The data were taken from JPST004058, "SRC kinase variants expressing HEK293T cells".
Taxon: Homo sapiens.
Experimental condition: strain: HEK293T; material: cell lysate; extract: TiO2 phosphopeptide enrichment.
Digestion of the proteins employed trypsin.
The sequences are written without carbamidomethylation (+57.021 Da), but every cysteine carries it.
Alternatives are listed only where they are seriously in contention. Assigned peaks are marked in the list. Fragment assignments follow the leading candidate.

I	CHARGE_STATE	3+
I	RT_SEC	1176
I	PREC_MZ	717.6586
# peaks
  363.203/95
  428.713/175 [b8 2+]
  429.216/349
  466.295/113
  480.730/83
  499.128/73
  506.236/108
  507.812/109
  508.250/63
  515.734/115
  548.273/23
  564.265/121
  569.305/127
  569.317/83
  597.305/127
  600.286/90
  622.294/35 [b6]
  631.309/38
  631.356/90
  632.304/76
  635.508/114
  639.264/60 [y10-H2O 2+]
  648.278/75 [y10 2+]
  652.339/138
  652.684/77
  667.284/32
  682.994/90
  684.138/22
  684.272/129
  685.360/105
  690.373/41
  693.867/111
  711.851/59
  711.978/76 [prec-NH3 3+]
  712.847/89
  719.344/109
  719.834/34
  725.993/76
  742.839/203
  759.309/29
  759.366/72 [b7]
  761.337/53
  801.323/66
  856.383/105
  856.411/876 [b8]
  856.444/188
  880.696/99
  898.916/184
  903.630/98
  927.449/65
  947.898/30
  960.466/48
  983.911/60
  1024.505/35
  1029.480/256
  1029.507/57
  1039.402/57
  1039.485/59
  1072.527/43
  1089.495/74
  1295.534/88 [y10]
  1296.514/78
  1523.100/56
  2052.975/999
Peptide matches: {"AMGKAYHPGCFTCVVCHR": 0.60}